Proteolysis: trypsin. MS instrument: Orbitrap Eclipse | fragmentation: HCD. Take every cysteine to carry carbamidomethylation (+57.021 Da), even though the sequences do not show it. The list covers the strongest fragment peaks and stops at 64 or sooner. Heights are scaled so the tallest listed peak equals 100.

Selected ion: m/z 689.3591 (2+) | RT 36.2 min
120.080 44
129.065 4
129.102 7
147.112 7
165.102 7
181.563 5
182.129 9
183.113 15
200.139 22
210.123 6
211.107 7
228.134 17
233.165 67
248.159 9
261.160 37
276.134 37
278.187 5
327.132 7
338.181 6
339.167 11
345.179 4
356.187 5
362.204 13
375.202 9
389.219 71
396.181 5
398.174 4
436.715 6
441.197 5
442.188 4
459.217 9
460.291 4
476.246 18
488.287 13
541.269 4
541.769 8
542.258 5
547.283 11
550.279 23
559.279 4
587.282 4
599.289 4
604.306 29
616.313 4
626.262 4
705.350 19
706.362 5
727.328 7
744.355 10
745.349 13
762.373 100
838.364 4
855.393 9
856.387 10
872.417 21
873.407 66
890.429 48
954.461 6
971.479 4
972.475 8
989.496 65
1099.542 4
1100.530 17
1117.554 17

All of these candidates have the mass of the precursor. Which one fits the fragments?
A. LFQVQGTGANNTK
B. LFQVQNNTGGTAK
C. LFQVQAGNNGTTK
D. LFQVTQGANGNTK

Pick A, LFQVQGTGANNTK. Ion types: b and y; matched: 15 for A, 9 for B, 11 for C and 11 for D.

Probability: 99%
Fragment ions: 120.080: F immonium | 129.065: internal GA | 129.102: y1-18 | 147.112: y1 | 200.139: internal QV-28 | 228.134: internal QV | 233.165: a2 | 248.159: y2 | 261.160: b2 | 276.134: internal FQ | 345.179: y3-17 | 362.204: y3 | 375.202: internal FQV | 389.219: b3 | 436.715: y9-18^2+ | 459.217: y4-17 | 460.291: a4 | 476.246: y4 | 488.287: b4 | 547.283: y5 | 550.279: y11-18^2+ | 559.279: y11^2+ | 587.282: y6-17 | 604.306: y6 | 705.350: y7 | 744.355: y8-18 | 745.349: y8-17 | 762.373: y8 | 872.417: y9-18 | 873.407: y9-17 | 890.429: y9 | 971.479: y10-18 | 972.475: y10-17 | 989.496: y10 | 1099.542: y11-18 | 1100.530: y11-17 | 1117.554: y11